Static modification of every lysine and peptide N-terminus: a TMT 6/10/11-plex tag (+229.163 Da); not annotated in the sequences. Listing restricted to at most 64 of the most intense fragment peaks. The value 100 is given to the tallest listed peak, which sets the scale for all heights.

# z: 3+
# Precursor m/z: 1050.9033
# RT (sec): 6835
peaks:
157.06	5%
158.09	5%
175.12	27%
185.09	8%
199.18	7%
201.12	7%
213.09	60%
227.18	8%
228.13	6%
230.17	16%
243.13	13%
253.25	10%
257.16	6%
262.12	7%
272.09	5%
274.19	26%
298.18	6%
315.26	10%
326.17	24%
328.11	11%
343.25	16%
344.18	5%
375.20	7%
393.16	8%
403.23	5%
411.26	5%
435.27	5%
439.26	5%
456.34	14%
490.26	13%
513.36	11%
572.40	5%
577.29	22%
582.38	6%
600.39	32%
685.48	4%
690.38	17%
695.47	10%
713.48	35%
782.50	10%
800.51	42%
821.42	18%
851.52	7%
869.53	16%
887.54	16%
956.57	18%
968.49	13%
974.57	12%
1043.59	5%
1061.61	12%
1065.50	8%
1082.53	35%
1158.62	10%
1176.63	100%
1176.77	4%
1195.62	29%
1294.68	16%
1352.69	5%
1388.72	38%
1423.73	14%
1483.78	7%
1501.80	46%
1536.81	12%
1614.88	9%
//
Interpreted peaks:
mz,ion
175.12,y1
274.19,y2
403.23,y3
490.26,y4
577.29,y5
690.38,y6
821.42,y7
968.49,y8
1082.53,y9
1195.62,y10
1294.68,y11
1423.73,y12
1536.81,y13
343.25,b1
456.34,b2
513.36,b3
600.39,b4
713.48,b5
800.51,b6
887.54,b7
974.57,b8
1061.61,b9
1176.63,b10
1388.72,b12
1501.80,b13
1614.88,b14
158.09,y1-NH3
257.16,y2-NH3
1065.50,y9-NH3
582.38,b4-H2O
695.47,b5-H2O
782.50,b6-H2O
869.53,b7-H2O
956.57,b8-H2O
1043.59,b9-H2O
1158.62,b10-H2O
1483.78,b13-H2O
315.26,a1
572.40,a4
685.48,a5
185.09,internal-DP-CO
199.18,internal-LI-CO
201.12,internal-SL
213.09,internal-DP
227.18,internal-LI
228.13,internal-LN
243.13,internal-LE
262.12,internal-NF
326.17,internal-PDL
328.11,internal-DPD
375.20,internal-LNF
393.16,internal-NFM
439.26,internal-PDLI
230.17,intact tag
Top candidate: ILGSLSSSSDPDLILEVLNFMLSSEVR
Confidence: confident
Mods: only the fixed ones | Precursor mass error: +4.7 ppm | Matched intensity: 94% | Bonds covered: 25 of 26 | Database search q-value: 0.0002 | Species: Pisum sativum | Observed mass: 3149.688 Da | Residues the ladder does not order: P11-D12

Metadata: The sample analysed here came from Lathyrus oleraceus subsp. oleraceus. Yellow pea seeds were treated with radio frequency processing and the protein isolate was analysed by TMT-labelled global proteomics. Runs are fractions of two TMT plexes; the mixed conditions are labelled within each run. Sample conditions: material: seed protein isolate. Proteolysis was carried out with trypsin. These spectra were measured on Q Exactive.